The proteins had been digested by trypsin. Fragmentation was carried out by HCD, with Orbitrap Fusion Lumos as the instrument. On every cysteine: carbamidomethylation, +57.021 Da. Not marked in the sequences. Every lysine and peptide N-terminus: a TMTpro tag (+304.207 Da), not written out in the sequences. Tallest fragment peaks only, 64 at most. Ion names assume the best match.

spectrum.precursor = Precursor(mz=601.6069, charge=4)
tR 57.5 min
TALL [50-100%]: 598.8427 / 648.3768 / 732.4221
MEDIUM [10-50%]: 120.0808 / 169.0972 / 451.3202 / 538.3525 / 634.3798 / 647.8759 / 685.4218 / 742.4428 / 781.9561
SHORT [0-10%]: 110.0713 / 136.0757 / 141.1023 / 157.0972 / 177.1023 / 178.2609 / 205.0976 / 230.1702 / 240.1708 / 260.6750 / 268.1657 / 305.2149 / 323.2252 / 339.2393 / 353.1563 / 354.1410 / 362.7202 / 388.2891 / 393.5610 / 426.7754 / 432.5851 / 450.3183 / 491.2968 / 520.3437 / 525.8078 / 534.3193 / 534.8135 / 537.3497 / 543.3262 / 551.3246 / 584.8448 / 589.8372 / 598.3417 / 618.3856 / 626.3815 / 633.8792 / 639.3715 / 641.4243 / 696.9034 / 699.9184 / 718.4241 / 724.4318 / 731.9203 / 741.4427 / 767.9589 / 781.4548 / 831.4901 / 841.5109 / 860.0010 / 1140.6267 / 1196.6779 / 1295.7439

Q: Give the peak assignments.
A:
451.3202: y1 +K
538.3525: y2 +S
685.4218: y3 +F
742.4428: y4 +G
841.5109: y5 +V
426.7754: b2^2+ +KD
491.2968: b3^2+ +E
534.8135: b4^2+ +S
1196.6779: b5 +Q
598.8427: b5^2+
1295.7439: b6 +V
648.3768: b6^2+
696.9034: b7^2+ +P
732.4221: b8^2+ +A
781.9561: b9^2+ +V
831.4901: b10^2+ +V
860.0010: b11^2+ +G
520.3437: y2-H2O
260.6750: y2-H2O^2+
724.4318: y4-H2O
362.7202: y4-H2O^2+
525.8078: b4-H2O^2+
589.8372: b5-H2O^2+
639.3715: b6-H2O^2+
141.1023: internal PA-CO
157.0972: internal VG
169.0972: internal PA
177.1023: internal GF-CO
205.0976: internal GF
268.1657: internal VPA
120.0808: imm(F)
305.2149: cleaved tag

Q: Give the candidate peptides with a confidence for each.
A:
* KDESQVPAVVGFSK - near certain

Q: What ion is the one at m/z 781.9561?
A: The identity of the m/z 781.9561 peak is b9^2+: the first 9 residues (KDESQVPAV), charge 2+.

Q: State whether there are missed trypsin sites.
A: 1 missed: after K1.

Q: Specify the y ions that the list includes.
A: y1, y2, y3, y4 and y5.